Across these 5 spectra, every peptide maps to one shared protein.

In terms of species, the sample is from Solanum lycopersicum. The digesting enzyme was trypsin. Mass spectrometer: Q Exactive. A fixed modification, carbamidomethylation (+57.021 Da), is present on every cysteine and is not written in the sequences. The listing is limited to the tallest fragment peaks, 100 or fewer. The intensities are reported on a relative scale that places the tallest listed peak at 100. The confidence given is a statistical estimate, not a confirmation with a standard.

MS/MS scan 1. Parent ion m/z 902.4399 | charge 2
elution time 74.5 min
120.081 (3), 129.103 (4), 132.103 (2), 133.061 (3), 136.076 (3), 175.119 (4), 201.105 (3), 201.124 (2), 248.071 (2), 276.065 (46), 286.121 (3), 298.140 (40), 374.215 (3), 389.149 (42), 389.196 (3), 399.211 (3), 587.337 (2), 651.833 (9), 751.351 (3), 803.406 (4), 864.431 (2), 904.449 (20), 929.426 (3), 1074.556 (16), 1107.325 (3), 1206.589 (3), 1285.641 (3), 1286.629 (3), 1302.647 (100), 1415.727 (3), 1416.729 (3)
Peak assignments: y1 = 175.12 | a2 = 248.07 | b2 = 276.07 | internal-PMG = 286.12 | y3 = 374.22 | b3 = 389.15 | y12(2+) = 651.83 | y7 = 803.41 | y8 = 904.45 | y10 = 1074.56 | y12 = 1302.65 | y13 = 1415.73 | y13 isotope = 1416.73
First choice: DCLLPMGITSENVAQR (0.99)

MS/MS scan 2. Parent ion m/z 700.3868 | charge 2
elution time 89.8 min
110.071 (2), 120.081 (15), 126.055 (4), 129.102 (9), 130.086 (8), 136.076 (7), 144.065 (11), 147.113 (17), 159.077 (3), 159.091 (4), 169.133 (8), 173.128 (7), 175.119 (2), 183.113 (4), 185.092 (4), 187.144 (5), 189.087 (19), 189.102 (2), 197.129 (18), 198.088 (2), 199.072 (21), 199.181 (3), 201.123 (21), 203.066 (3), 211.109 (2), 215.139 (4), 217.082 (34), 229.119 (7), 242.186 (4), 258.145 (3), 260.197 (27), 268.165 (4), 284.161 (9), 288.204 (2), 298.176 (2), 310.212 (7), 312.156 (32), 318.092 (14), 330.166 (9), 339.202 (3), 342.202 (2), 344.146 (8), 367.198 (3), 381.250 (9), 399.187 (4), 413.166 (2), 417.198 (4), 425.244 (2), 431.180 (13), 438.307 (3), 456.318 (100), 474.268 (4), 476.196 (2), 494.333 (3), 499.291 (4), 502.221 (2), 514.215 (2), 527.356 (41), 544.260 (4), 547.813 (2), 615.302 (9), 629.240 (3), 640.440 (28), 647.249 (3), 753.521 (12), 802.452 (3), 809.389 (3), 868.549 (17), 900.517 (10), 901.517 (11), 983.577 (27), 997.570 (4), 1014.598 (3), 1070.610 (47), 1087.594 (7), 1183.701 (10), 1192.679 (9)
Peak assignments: y1-H2O = 129.10 | y1-NH3 = 130.09 | y1 = 147.11 | internal-PV-CO = 169.13 | internal-LS-CO = 173.13 | internal-LS-H2O = 183.11 | internal-TL-CO = 187.14 | a2 = 189.09 | internal-PV = 197.13 | b2-H2O = 199.07 | internal-LS = 201.12 | internal-SD = 203.07 | internal-TL = 215.14 | b2 = 217.08 | internal-DL = 229.12 | y2-H2O = 242.19 | y2 = 260.20 | internal-APV = 268.17 | internal-PVL = 310.21 | b3-H2O = 312.16 | internal-SDD = 318.09 | b3 = 330.17 | internal-DLL = 342.20 | internal-DDL = 344.15 | internal-LAPV = 381.25 | b4-H2O = 399.19 | b4 = 417.20 | internal-LSDD = 431.18 | y4-H2O = 438.31 | y4 = 456.32 | b5-H2O = 514.22 | y5 = 527.36 | b6-H2O = 629.24 | y6 = 640.44 | b6 = 647.25 | y7 = 753.52 | y8 = 868.55 | y9 = 983.58 | y10 = 1070.61 | y11 = 1183.70
First choice: DTLSDDLLAPVLK (0.99)

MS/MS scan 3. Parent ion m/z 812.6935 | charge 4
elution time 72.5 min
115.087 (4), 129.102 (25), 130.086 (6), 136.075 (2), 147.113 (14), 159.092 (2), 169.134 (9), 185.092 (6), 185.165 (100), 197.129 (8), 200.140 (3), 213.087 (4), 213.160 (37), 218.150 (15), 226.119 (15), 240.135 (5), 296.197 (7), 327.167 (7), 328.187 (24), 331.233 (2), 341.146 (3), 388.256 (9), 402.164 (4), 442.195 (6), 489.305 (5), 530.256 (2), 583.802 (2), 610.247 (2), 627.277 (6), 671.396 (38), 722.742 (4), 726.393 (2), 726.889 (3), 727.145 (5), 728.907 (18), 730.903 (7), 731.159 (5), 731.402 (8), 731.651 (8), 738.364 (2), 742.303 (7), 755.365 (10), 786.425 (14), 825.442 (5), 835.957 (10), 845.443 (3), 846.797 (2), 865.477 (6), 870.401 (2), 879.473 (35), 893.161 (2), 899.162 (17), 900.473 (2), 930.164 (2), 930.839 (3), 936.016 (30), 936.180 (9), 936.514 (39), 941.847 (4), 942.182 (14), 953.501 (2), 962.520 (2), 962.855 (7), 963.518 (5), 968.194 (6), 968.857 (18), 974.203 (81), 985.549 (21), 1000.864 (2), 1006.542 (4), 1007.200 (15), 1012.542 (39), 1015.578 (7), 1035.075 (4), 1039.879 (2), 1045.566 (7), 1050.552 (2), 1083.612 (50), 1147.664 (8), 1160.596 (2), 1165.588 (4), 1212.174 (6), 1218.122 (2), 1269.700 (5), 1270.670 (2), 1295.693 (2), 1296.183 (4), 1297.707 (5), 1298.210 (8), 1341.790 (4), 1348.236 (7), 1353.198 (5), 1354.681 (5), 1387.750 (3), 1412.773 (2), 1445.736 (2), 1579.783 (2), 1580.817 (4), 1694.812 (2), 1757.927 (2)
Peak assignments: y1-H2O = 129.10 | y1-NH3 = 130.09 | y1 = 147.11 | internal-PV-CO = 169.13 | internal-DP-CO = 185.09 | a2 = 185.17 | internal-PV = 197.13 | y2-H2O = 200.14 | internal-DP = 213.09 | b2 = 213.16 | y2 = 218.15 | internal-PQ = 226.12 | internal-PVV = 296.20 | internal-PQT = 327.17 | b3 = 328.19 | y3 = 331.23 | internal-DPQ = 341.15 | y4 = 388.26 | internal-TGNE = 402.16 | internal-DPQT = 442.20 | y5 = 489.31 | internal-PQTGNE = 627.28 | y13(2+) = 671.40 | y21(3+) = 722.74 | y14(2+) = 728.91 | y28(4+) = 730.90 | y28(4+) isotope = 731.16 | y15(2+) = 786.43 | y16(2+) = 835.96 | y25(3+) = 865.48 | y17(2+) = 879.47 | y26(3+) = 899.16 | y18(2+) = 936.02 | y18(2+) isotope = 936.51 | y27(3+) = 941.85 | y27(3+) isotope = 942.18 | y28(3+) = 974.20 | y19(2+) = 985.55 | y29(3+) = 1012.54 | y10 = 1015.58 | y20(2+) = 1035.08 | y30(3+) = 1045.57 | y21(2+) = 1083.61 | y22(2+) = 1147.66 | y23(2+) = 1212.17 | y25(2+) = 1297.71 | y25(2+) isotope = 1298.21 | y13 = 1341.79 | y26(2+) = 1348.24 | y17 = 1757.93
First choice: IVDPQTGNEKPVVISVDDGIRPTTNLTGLAK (0.99)

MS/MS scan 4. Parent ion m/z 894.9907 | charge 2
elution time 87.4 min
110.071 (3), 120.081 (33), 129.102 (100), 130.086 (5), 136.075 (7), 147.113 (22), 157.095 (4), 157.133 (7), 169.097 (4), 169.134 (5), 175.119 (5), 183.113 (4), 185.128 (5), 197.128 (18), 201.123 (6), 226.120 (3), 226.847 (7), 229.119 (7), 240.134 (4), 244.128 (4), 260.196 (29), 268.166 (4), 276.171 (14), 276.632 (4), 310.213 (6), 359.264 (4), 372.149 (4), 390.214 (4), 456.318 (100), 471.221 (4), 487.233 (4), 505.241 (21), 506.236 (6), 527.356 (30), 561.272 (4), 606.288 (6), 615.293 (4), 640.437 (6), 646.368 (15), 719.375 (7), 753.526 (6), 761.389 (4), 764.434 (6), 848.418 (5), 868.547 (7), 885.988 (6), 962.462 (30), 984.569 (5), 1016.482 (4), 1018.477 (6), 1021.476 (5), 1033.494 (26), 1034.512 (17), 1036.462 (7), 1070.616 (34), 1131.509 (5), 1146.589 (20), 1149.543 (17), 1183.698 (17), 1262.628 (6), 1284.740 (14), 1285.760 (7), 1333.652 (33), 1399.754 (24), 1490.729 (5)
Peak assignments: imm. F = 120.08 | y1-H2O = 129.10 | y1-NH3 = 130.09 | y1 = 147.11 | internal-LA-CO = 157.13 | internal-AP = 169.10 | internal-PV-CO = 169.13 | internal-LS-H2O = 183.11 | internal-LA = 185.13 | internal-PV = 197.13 | internal-LS = 201.12 | internal-DL = 229.12 | internal-KD = 244.13 | y2 = 260.20 | internal-APV = 268.17 | internal-FK = 276.17 | internal-PVL = 310.21 | y3 = 359.26 | b4 = 390.21 | y4 = 456.32 | b5-H2O = 487.23 | b5 = 505.24 | y5 = 527.36 | b6 = 606.29 | y6 = 640.44 | b7 = 719.38 | y7 = 753.53 | y14(2+) = 764.43 | y8 = 868.55 | precursor-H2O(2+) = 885.99 | b10 = 1036.46 | y10 = 1070.62 | b11 = 1149.54 | y11 = 1183.70 | b12 = 1262.63 | y12 = 1284.74 | b13 = 1333.65 | y13 = 1399.75
First choice: GGFKDTLSDDLLAPVLK (0.99)

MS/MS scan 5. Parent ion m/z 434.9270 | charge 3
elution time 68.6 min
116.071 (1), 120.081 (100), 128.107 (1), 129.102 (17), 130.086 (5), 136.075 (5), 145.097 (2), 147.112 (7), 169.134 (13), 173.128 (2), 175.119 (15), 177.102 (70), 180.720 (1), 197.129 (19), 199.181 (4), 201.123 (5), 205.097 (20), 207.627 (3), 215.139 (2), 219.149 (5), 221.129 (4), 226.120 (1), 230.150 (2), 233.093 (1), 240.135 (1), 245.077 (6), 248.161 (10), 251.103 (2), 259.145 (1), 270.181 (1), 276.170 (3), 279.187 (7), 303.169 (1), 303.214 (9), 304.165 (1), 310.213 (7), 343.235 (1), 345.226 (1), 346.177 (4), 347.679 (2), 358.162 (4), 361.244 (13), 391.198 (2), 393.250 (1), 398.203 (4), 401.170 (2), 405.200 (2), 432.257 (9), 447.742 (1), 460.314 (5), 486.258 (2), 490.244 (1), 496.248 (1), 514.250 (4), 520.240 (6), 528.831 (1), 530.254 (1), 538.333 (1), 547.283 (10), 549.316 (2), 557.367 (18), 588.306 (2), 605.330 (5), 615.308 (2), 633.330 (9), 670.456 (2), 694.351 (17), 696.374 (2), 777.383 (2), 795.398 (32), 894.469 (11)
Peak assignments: y2-NH3(2+) = 116.07 | imm. F = 120.08 | y1-H2O = 129.10 | y1-NH3 = 130.09 | y1 = 147.11 | y2-H2O = 230.15 | y2 = 248.16 | b2-NH3 = 259.15 | y5-H2O(2+) = 270.18 | b2 = 276.17 | y5(2+) = 279.19 | internal-IPV = 310.21 | y3-H2O = 343.24 | internal-DEI = 358.16 | y3 = 361.24 | b3 = 391.20 | y4 = 460.31 | internal-KDEI = 486.26 | b4 = 520.24 | y5 = 557.37 | a5 = 605.33 | b5-H2O = 615.31 | b5 = 633.33 | y6 = 670.46
First choice: FKDEIIPVLTK (0.99)

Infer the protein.
acetyl-CoA C-acyltransferase (A0A3Q7I392).

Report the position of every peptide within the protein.
GGFKDTLSDDLLAPVLK (118-134), DTLSDDLLAPVLK (122-134), DCLLPMGITSENVAQR (241-256), FKDEIIPVLTK (284-294), IVDPQTGNEKPVVISVDDGIRPTTNLTGLAK (295-325).

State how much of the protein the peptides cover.
Sequence coverage: 75/512 residues, 15%.